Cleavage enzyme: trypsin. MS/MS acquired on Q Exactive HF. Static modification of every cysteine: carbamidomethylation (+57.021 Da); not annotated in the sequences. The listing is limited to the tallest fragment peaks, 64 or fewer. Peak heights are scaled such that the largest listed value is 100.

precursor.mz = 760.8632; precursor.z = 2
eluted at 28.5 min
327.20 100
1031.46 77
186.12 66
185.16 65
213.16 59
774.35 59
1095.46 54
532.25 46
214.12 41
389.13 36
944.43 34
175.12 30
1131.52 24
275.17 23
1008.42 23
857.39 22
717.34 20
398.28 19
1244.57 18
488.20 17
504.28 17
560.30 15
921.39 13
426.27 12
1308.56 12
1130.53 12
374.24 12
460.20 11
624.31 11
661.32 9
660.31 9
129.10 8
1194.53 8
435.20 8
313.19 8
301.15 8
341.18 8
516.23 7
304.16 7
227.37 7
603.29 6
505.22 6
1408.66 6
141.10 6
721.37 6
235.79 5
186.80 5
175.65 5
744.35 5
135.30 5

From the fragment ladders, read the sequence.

Precursor (2+) at m/z 760.8632: neutral mass 1519.712 Da.

From the C-terminus, the y series, with water plus one proton (19.018) as its origin:
y1 175.12: +156.10 = R
y2 304.16: +129.04 = E
y3 435.20: +131.04 = M
y4 532.25: +97.05 = P
y5 603.29: +71.04 = A
y6 660.31: +57.02 = G
y7 717.34: +57.03 = G
y8 774.35: +57.01 = G
y9 921.39: +147.04 = M(+15.99)
y10 1008.42: +87.03 = S
y11 1095.46: +87.04 = S
y12 1194.53: +99.07 = V
y13 1308.56: +114.03 = N
The whole peptide (MH+) lies 212.16 above the last y ion, matching a gap, perhaps L/I + V

Series: b; read from: N-terminus; start: a proton (1.007):
b2 213.16: +212.15 = a gap, perhaps L/I + V
b3 327.20: +114.04 = N
b4 426.27: +99.07 = V

The steps fix (212.15 Da)NVSSM[Oxidation]GGGAPMER, where a mass stands for residues that they leave open.

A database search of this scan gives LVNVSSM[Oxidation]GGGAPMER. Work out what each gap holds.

LV accounts for the 212.15 gap (calc. 212.152).
The peptide's calculated mass is 1519.712 Da.

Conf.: 99%
Peak labels:
175.12,y(1)
185.16,a(2)
186.12,internal VN-28
213.16,b(2)
214.12,internal VN
301.15,internal NVS
304.16,y(2)
313.19,internal VNV
327.20,b(3)
398.28,a(4)
426.27,b(4)
435.20,y(3)
532.25,y(4)
603.29,y(5)
660.31,y(6)
717.34,y(7)
774.35,y(8)
857.39,y(9)-64
921.39,y(9)
944.43,y(10)-64
1008.42,y(10)
1031.46,y(11)-64
1095.46,y(11)
1130.53,y(12)-64
1194.53,y(12)
1244.57,y(13)-64
1308.56,y(13)